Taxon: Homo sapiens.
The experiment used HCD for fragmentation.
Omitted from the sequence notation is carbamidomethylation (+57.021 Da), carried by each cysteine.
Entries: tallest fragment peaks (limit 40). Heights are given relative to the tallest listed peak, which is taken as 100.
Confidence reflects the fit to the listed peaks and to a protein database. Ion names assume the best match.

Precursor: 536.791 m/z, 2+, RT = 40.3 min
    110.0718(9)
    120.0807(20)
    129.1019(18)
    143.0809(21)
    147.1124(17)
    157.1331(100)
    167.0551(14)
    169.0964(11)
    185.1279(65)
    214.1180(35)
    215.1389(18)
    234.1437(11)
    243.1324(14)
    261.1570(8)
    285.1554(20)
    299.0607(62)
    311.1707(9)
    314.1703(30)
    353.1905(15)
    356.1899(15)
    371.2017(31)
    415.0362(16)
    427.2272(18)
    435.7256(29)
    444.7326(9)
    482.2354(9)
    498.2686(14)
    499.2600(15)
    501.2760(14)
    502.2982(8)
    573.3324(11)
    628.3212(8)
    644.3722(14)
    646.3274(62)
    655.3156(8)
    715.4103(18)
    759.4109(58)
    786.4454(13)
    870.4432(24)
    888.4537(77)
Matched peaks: 147.11 is y(1)+ | 234.14 is y(2)+ | 371.20 is y(3)+ | 499.26 is y(4)+ | 646.33 is y(5)+ | 759.41 is y(6)+ | 888.45 is y(7)+ | 444.73 is y(7)++ | 501.28 is y(8)++ | 185.13 is b(2)+ | 314.17 is b(3)+ | 129.10 is y(1)-H2O+ | 353.19 is y(3)-H2O+ | 482.24 is y(4)-NH3+ | 628.32 is y(5)-H2O+ | 870.44 is y(7)-H2O+ | 435.73 is y(7)-H2O++ | 157.13 is a(2)+ | 215.14 is internal LE-CO | 243.13 is internal LE | 261.16 is internal IF | 110.07 is imm H | 120.08 is imm F
Peptide: ALEIFQHSK, very high, 99%
Modifications: none
Calculated mass: 1071.5713 Da
Protein: Large ribosomal subunit protein mL39 (MRPL39, Q9NYK5)
Neutral mass: 1071.567 Da
Order not fixed by the main ion series: none